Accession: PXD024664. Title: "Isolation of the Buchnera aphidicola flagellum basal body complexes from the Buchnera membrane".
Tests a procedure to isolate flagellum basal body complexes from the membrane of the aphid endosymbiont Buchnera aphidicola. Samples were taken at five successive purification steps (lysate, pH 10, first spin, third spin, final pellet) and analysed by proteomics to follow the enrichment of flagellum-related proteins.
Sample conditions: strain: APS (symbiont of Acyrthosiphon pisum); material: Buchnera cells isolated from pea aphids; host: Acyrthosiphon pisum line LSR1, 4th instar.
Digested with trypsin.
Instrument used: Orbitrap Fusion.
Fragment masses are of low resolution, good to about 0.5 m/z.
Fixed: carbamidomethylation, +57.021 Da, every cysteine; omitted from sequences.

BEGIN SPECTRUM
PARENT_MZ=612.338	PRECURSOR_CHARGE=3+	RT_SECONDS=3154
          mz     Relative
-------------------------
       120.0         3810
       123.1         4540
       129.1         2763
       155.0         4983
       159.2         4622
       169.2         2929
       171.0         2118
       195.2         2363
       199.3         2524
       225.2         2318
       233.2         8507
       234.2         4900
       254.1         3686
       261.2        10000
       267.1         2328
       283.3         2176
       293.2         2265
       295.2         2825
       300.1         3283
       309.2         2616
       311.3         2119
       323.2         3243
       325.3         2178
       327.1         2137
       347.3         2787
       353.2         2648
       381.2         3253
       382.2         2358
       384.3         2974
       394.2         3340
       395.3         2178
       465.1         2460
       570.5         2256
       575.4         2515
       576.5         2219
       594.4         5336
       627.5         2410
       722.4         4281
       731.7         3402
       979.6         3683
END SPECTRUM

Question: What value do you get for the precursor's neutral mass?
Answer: 1833.992 Da, where the mass equals 3 times (m/z − 1.00728).

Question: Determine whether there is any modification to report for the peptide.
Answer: Yes, the peptide carries oxidation on M13.

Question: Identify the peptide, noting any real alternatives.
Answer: IFLPGVGTASAVM[+15.9949]DLLSK
Match confidence: 99%

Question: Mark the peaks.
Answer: 120.0 immonium F, 129.1 y1-H2O+, 233.2 a2+, 234.2 y2+, 261.2 b2+, 347.3 y3+, 575.4 y5+, 627.5 b6+, 722.4 y6+, 731.7 y15++, 979.6 y9+

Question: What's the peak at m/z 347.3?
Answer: The peak at m/z 347.3 is assigned to y3+, which represents the last 3 residues (LSK), charge 1+.

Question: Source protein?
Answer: Imidazole glycerol phosphate synthase subunit HisH (hisH, P57204), residues 42 to 59.